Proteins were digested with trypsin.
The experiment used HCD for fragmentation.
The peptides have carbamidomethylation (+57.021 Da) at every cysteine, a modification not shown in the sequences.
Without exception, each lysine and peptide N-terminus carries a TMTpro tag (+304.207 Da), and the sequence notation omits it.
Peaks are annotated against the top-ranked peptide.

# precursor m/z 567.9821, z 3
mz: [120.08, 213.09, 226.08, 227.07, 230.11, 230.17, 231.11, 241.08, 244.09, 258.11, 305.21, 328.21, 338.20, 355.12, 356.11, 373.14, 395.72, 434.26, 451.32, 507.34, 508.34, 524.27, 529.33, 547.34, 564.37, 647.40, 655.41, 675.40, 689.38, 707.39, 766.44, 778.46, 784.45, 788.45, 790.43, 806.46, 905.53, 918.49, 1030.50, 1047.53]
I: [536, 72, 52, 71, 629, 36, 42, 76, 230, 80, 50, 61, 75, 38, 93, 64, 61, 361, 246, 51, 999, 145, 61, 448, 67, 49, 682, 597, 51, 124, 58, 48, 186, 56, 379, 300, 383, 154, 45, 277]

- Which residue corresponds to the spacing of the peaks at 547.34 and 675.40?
  The interval measures 128.06 and matches glutamine (Q), residue mass 128.06.

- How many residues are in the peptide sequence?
  9 residues in total.

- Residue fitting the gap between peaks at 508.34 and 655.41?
  The two peaks differ by 147.07; this matches phenylalanine (F), residue mass 147.07.

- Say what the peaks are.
  451.32 (y1 +K), 508.34 (y2 +G), 655.41 (y3 +F), 328.21 (y3++), 784.45 (y4 +E), 434.26 (b1 +E), 547.34 (b2 +L), 675.40 (b3 +Q), 790.43 (b4 +D), 918.49 (b5 +Q), 1047.53 (b6 +E), 766.44 (y4-H2O), 529.33 (b2-H2O), 1030.50 (b6-NH3), 647.40 (a3), 230.11 (int(QE-CO)), 244.09 (int(QD)), 258.11 (int(QE)), 355.12 (int(DQE-H2O)), 373.14 (int(DQE)), 120.08 (immonium F), 305.21 (intact tag)

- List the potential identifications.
  ELQDQEFGK
Probability correct: 99%
Not ruled out: none in contention

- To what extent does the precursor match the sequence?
  theoretical_mz=567.9816; error=+0.8 ppm.